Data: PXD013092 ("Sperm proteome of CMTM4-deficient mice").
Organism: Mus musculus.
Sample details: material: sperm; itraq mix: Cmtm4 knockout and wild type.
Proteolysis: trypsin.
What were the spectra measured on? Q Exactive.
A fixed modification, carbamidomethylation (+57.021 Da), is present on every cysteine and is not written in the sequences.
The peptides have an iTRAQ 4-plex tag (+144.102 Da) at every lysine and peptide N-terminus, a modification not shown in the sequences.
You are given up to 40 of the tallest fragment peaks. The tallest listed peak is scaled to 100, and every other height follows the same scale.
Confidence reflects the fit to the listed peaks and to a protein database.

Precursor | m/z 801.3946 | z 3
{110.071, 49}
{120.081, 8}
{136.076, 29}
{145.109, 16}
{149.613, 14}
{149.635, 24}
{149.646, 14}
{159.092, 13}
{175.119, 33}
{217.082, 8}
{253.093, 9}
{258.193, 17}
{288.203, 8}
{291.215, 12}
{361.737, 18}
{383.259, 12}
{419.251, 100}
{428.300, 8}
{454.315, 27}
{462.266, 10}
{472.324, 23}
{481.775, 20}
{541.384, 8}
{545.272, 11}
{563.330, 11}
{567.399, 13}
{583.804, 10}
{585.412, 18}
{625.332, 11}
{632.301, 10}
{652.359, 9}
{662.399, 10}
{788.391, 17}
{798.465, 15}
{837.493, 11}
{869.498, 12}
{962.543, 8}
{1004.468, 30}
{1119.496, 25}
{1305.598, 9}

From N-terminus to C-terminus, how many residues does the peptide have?
Residue count: 19.

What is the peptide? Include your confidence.
LITLHDMESVDSEYYSSLR
Confidence: 0.99

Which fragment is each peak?
H immonium at 110.07, Y immonium at 136.08, cleaved tag at 145.11, y1 at 175.12, internal ES at 217.08, internal HD at 253.09, b1 at 258.19, y2 at 288.20, b5^2 at 361.74, b6^2 at 419.25, b3-18 at 454.32, y4 at 462.27, b3 at 472.32, b4-18 at 567.40, b9-18^2 at 583.80, b4 at 585.41, y5 at 625.33, y6 at 788.39, b6 at 837.49, y8 at 1004.47, y9 at 1119.50, y11 at 1305.60

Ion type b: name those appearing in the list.
b1, b3, b4, b5 and b6.